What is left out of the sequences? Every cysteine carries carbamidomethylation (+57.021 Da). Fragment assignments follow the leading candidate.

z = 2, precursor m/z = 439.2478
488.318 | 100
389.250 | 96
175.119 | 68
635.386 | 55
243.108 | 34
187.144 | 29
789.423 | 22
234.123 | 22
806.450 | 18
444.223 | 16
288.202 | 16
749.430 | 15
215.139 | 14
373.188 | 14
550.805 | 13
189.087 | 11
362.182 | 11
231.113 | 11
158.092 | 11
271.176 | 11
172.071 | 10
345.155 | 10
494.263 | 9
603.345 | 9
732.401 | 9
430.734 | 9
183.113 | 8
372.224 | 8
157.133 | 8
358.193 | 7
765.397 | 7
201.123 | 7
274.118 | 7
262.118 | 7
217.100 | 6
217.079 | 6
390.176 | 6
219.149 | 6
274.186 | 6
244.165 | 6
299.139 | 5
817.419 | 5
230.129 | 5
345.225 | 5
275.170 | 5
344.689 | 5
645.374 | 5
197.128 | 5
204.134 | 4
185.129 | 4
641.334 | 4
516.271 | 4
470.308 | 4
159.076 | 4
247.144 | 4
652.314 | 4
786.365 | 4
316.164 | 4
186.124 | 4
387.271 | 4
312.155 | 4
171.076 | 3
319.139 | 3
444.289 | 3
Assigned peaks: y1 = 175.119; y2 = 288.202; y3 = 389.250; y4 = 488.318; y5 = 635.386; y6 = 749.430; y7 = 806.450; b3 = 243.108; b4 = 390.176; y1-NH3 = 158.092; y2-NH3 = 271.176; y3-NH3 = 372.224; y4-H2O = 470.308; y6-NH3 = 732.401; y7-NH3 = 789.423; a4 = 362.182; precursor-NH3²⁺ = 430.734; int GN = 172.071; int VT-H2O = 183.113; int TL-CO = 187.144; int TL-H2O = 197.128; int VT = 201.123; int TL = 215.139; int FV-CO = 219.149; int NF-CO = 234.123; int FV = 247.144; int NF = 262.118; int GNF = 319.139
Best hit: AGNFVTLR, 0.99
Monoisotopic mass: 876.4818 Da
Error: -0.8 ppm
Backbone bonds with an ion: 7 of 7
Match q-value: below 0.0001
Protein: Arginine--tRNA ligase (argS, Q5LQI6)
Organism: Ruegeria pomeroyi

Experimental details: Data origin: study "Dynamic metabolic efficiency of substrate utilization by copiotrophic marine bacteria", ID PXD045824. The study covers Alteromonas macleodii and Ruegeria pomeroyi DSS-3. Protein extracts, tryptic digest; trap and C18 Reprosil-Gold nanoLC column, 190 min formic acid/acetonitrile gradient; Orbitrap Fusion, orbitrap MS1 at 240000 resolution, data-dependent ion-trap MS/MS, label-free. The sample: strain: DSS-3; material: cells; medium: acetate. The peptides come from proteins digested with trypsin. Measured on Orbitrap Fusion.